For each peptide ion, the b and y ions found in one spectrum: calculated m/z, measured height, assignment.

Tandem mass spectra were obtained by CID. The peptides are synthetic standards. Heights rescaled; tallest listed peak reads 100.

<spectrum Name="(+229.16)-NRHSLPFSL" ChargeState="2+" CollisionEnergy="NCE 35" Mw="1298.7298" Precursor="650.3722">
<m_z>584.825 837.489 576.339 541.309 463.255 419.248 467.775 500.314 800.430 956.531 362.706 724.405 637.373 344.213 478.769 366.202 1081.610 219.134 663.371</m_z>
<relInt>100 92 91 71 58 38 29 29 16 15 14 11 9 6 6 4 4 3 1</relInt>
<assignment>"b8^2" "b5" "y5" "b7^2" "y4" "b5^2" "b6^2" "b2" "y7" "y8" "b4^2" "b4" "b3" "b1" "y8^2" "y3" "b7" "y2" "y6"</assignment>
</spectrum>

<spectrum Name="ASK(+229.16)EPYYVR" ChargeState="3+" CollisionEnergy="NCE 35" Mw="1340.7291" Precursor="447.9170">
<m_z>349.187 697.367 323.192 645.377 437.251 516.334 592.337 371.718 600.314 584.316 175.119 159.076 274.187 300.661 635.853 534.782 258.671 413.708 826.409</m_z>
<relInt>100 65 38 32 19 17 16 13 10 8 7 4 4 4 4 3 2 2 2</relInt>
<assignment>"y5^2" "y5" "b4^2" "b4" "y3" "b3" "y7^2" "b5^2" "y4" "b8^2" "y1" "b2" "y2" "y4^2" "y8^2" "b7^2" "b3^2" "y6^2" "y6"</assignment>
</spectrum>

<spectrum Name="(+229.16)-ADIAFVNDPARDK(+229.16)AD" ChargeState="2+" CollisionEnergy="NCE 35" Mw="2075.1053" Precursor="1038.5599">
<m_z>1001.558 1075.562 830.946 972.041 960.535 846.492 747.424 562.340 1514.780 416.234 936.523 600.355 529.318 757.894 501.283 904.505 1230.628 677.367 700.380 738.886 774.404 833.468 1116.585 1476.764 1660.886 558.796 888.460 1329.696 1399.753</m_z>
<relInt>100 77 24 22 14 13 12 11 11 10 9 8 6 5 4 4 4 3 3 3 3 3 3 3 3 2 2 2 1</relInt>
<assignment>"y7" "b8" "y13^2" "b14^2" "b7" "b6" "b5" "y3" "b12" "b2" "b13^2" "b4" "b3" "b12^2" "y7^2" "y6" "y9" "y4" "b11^2" "y11^2" "y12^2" "y5" "y8" "y11" "y13" "y8^2" "y14^2" "y10" "b11"</assignment>
</spectrum>

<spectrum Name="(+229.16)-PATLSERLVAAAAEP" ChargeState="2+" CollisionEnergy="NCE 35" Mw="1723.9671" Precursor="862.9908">
<m_z>805.459 741.414 705.419 669.901 549.329 598.864 634.382 828.466 612.392 1196.720</m_z>
<relInt>100 21 11 6 4 4 4 4 2 2</relInt>
<assignment>"b14^2" "y8" "b12^2" "b11^2" "b8^2" "b9^2" "b10^2" "b6" "b4" "b9"</assignment>
</spectrum>

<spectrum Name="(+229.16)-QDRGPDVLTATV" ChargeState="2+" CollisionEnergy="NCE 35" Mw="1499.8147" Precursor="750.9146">
<m_z>718.398 686.378 692.375 606.333 449.733 641.851 555.809 358.229 898.458 473.256 499.267 1028.573 629.357 997.526 1110.610 514.790 572.304 603.371 1282.695</m_z>
<relInt>100 20 17 13 11 9 6 4 4 3 3 3 2 2 2 1 1 1 1</relInt>
<assignment>"y7" "b4" "b11^2" "b9^2" "b6^2" "b10^2" "b8^2" "b1" "b6" "b2" "b7^2" "y10" "b3" "b7" "b8" "y10^2" "y11^2" "y6" "b10"</assignment>
</spectrum>

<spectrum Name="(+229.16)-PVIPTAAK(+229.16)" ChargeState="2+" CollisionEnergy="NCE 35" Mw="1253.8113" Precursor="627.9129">
<m_z>716.450 539.375 426.291 829.534 376.276 447.313 518.350 808.513 879.550 928.603 737.476</m_z>
<relInt>100 63 43 15 8 6 5 3 3 3 2</relInt>
<assignment>"y5" "b3" "b2" "y6" "y1" "y2" "y3" "b6" "b7" "y7" "b5"</assignment>
</spectrum>

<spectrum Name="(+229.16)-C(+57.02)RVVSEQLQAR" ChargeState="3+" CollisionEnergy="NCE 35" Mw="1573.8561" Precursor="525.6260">
<m_z>665.361 700.880 544.790 615.357 480.760 601.332 273.655 487.299 831.432 374.215 744.400 175.119 416.220 372.704 593.339 930.500 323.189 390.201 1029.569 246.156 465.754 645.370 960.513 1088.572 1201.656</m_z>
<relInt>100 80 74 66 62 54 41 39 39 26 23 20 18 16 13 13 11 10 10 8 3 3 3 3 3</relInt>
<assignment>"b9^2" "b10^2" "b7^2" "y5" "b6^2" "b8^2" "b2^2" "y4" "y7" "y3" "y6" "y1" "y7^2" "y6^2" "y10^2" "y8" "b3^2" "b1" "y9" "y2" "y8^2" "b3" "b6" "b7" "b8"</assignment>
</spectrum>

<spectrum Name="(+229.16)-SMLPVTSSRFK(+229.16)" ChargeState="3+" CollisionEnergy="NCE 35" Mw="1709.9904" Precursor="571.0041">
<m_z>561.327 523.344 376.276 757.448 594.834 448.243 575.843 632.385 697.905 1150.678 668.368 317.202 858.496 427.258 477.782 527.316 658.380 383.742 679.445 853.509 945.528 954.557 340.226 766.477 1032.560</m_z>
<relInt>100 62 40 37 29 26 26 22 22 15 12 11 11 6 6 6 5 3 3 3 3 3 2 2 2</relInt>
<assignment>"b3" "y2" "y1" "b5" "b9^2" "b2" "y8^2" "y9^2" "y10^2" "y8" "b10^2" "b1" "b6" "y5^2" "y6^2" "y7^2" "b4" "y4^2" "y3" "y5" "b7" "y6" "y3^2" "y4" "b8"</assignment>
</spectrum>

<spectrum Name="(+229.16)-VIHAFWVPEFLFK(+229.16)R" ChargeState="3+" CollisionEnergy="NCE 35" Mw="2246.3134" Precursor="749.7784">
<m_z>728.403 583.350 1165.693 470.303 903.506 960.048 799.458 834.977 541.821 442.323 492.287 399.247 797.487 579.382 650.419 725.924 654.869 1082.635 290.194 679.445 329.239 325.713 632.884 939.598 983.566 1037.108 590.347 1264.761 532.377 792.529 1068.640 1450.841 1308.730 340.226 858.479 266.692 534.824 1597.909 1668.946</m_z>
<relInt>100 86 78 68 64 59 54 49 43 41 36 34 34 32 31 31 30 27 24 22 20 19 16 12 12 12 9 9 8 8 8 7 5 4 4 3 3 1 1</relInt>
<assignment>"b10^2" "y7^2" "y7" "y5^2" "y12^2" "y13^2" "y10^2" "y11^2" "b7^2" "b2" "b6^2" "b5^2" "b5" "b3" "b4" "y9^2" "b9^2" "b7" "b3^2" "y3" "b1" "b4^2" "y8^2" "y5" "b6" "b13^2" "b8^2" "y8" "y2" "y4" "y6" "y9" "b9" "y3^2" "b12^2" "y2^2" "y6^2" "y10" "y11"</assignment>
</spectrum>

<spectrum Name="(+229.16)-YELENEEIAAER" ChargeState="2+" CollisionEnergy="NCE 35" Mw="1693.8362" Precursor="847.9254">
<m_z>1136.531 522.276 1173.575 764.403 931.448 1249.615 559.320 635.360 1060.491 1007.488 1302.617 688.362 1320.652 393.234 878.446 817.405 1520.732 446.236 1391.689 375.199 304.162</m_z>
<relInt>100 95 83 78 53 47 46 44 44 41 40 37 29 28 28 25 23 20 11 6 3</relInt>
<assignment>"b7" "b2" "y10" "b4" "y8" "b8" "y5" "b3" "y9" "b6" "y11" "y6" "b9" "b1" "b5" "y7" "b11" "y4" "b10" "y3" "y2"</assignment>
</spectrum>

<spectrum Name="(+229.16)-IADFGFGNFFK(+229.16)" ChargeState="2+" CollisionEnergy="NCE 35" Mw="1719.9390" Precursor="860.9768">
<m_z>529.318 1192.635 1378.699 1045.567 841.477 1307.662 343.254 676.387 523.344 733.408 376.276 670.413 880.477 414.291 988.545 1198.609 1345.678 784.456 1051.541 937.498</m_z>
<relInt>100 87 28 26 22 17 16 15 14 14 13 11 11 10 10 9 9 8 8 6</relInt>
<assignment>"b3" "y8" "y10" "y7" "y5" "y9" "b1" "b4" "y2" "b5" "y1" "y3" "b6" "b2" "y6" "b9" "b10" "y4" "b8" "b7"</assignment>
</spectrum>